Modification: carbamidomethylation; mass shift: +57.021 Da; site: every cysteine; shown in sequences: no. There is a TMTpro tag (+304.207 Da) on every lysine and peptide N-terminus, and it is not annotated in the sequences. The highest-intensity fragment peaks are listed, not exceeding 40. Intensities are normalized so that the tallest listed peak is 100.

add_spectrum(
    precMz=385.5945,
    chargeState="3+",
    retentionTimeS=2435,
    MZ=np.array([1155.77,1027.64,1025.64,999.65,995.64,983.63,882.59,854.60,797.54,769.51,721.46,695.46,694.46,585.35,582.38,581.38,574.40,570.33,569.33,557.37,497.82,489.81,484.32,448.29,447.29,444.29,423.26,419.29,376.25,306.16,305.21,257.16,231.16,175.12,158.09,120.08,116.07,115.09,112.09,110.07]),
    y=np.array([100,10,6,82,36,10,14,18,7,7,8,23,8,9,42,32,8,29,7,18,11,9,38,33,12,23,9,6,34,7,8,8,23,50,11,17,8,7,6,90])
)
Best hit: RLPPIVR (high); else RIPPIVR (very low)
Theoretical neutral mass: 1153.7620 Da; Precursor error: -0.3 ppm; Matched intensity: 24%; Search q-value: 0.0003; Observed mass: 1153.762 Da
Matched peaks, taking the likeliest candidate: imm(R-NH3) at 112.09; y1-NH3 at 158.09; y1 at 175.12; b1^2 at 231.16; y2-NH3 at 257.16; intact tag at 305.21; y4 at 484.32; b2-NH3 at 557.37; b2 at 574.40; y5 at 581.38; y6 at 694.46

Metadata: Species of origin: Rattus norvegicus. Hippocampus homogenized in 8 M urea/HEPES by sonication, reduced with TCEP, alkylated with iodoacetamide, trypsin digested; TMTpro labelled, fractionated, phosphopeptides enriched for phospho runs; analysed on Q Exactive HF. Sample conditions: material: hippocampus; time: young adult (8 weeks old at start); tmt mix: ethanol gavage and water gavage rats; fraction: 14. Proteolysis: trypsin. Mass spectrometer: Q Exactive HF.